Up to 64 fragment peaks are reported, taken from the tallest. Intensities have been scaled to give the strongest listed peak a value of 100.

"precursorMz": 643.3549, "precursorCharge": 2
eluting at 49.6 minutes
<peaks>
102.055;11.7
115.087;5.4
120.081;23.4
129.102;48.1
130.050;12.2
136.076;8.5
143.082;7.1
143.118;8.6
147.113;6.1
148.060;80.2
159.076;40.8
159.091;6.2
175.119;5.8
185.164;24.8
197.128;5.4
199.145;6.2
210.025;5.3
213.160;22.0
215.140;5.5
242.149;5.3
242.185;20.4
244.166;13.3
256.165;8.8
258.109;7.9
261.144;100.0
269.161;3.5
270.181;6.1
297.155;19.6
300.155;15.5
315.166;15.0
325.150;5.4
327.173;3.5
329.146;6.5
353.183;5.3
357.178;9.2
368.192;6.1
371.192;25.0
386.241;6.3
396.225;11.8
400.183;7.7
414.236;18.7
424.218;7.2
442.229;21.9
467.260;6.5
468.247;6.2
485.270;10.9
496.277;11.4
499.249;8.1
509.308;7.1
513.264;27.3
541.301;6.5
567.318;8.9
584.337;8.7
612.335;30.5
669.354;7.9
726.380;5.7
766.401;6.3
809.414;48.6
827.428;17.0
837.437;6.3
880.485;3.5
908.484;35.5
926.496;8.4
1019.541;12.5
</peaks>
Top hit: AALE[+57.0215]AVGGTVVLE
Chance of being right: 90%
Mods: carbamidomethylation on E4
Calculated mass: 1284.6925 Da
Explained intensity: 67%
Backbone bonds with an ion: 11 of 12
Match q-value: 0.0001
Source protein: Large ribosomal subunit protein bL12m (MRPL12, P52815)
Residues: 186-198
Species: Homo sapiens
Assignments: y1 +E at 148.060, y2 +L at 261.144, b2 +AA at 143.082, b3 +L at 256.165, b4 +E[+57.0215] at 442.229, b5 +A at 513.264, b6 +V at 612.335, b7 +G at 669.354, b8 +G at 726.380, b9 +T at 827.428, b10 +V at 926.496, y1-H2O at 130.050, b4-H2O at 424.218, b9-H2O at 809.414, b10-H2O at 908.484, a2 at 115.087, a4 at 414.236, a5 at 485.270, a6 at 584.337, internal-GT at 159.076, internal-VL-CO at 185.164, internal-VV at 199.145, internal-VL at 213.160, internal-E[+57.0215]A at 258.109, internal-LE[+57.0215] at 300.155, internal-VGGT at 315.166, internal-ALE[+57.0215]-H2O at 353.183, internal-E[+57.0215]AV at 357.178, internal-ALE[+57.0215] at 371.192, imm(E) at 102.055

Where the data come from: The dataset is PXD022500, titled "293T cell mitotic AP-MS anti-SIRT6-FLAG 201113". Organism of origin: Homo sapiens. Experimental condition: strain: HEK293T; material: cells; treatment: paclitaxel (mitotic arrest); time: mitosis; medium: DMEM with 10% fetal bovine serum; extract: anti-FLAG immunoprecipitation, in-gel digest. Digestion of the proteins employed trypsin. Instrument used: Q Exactive HF. Fragmentation used: HCD.